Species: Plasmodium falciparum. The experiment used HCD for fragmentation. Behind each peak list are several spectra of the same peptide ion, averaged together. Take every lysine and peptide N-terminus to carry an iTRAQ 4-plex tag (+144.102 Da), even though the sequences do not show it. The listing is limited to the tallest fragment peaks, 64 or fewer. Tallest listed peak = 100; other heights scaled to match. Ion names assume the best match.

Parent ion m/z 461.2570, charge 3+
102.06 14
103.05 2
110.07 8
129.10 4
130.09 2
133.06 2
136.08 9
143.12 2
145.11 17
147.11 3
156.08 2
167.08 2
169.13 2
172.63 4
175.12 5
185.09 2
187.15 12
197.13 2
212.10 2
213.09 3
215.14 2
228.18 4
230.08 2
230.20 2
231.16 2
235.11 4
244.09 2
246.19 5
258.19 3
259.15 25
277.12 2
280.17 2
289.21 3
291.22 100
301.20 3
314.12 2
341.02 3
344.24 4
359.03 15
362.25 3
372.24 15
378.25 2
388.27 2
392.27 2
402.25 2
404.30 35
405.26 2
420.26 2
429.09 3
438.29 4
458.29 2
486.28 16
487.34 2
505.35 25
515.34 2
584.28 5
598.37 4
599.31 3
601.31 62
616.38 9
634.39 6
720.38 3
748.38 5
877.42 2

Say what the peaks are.
291.22 y1 +K; 404.30 y2 +L; 505.35 y3 +T; 634.39 y4 +E; 259.15 b1 +N; 372.24 b2 +I; 486.28 b3 +N; 601.31 b4 +D; 748.38 b5 +F; 877.42 b6 +E; 487.34 y3-H2O; 616.38 y4-H2O; 584.28 b4-NH3; 231.16 a1; 344.24 a2; 458.29 a3; 720.38 a5; 187.15 internal TL-CO; 197.13 internal TL-H2O; 215.14 internal TL; 230.08 internal ND; 277.12 internal FE; 102.06 immonium E; 145.11 intact tag

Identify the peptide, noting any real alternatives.
NINDFETLK (confidence 99%)

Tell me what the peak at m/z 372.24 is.
The peak at m/z 372.24 belongs to b2, i.e. the first 2 residues (NI), charge 1+.

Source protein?
Acidic leucine-rich nuclear phosphoprotein 32-related protein (PF14_0257, Q8ILI6), residues 119 to 127.

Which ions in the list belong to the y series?
y1, y2, y3 and y4.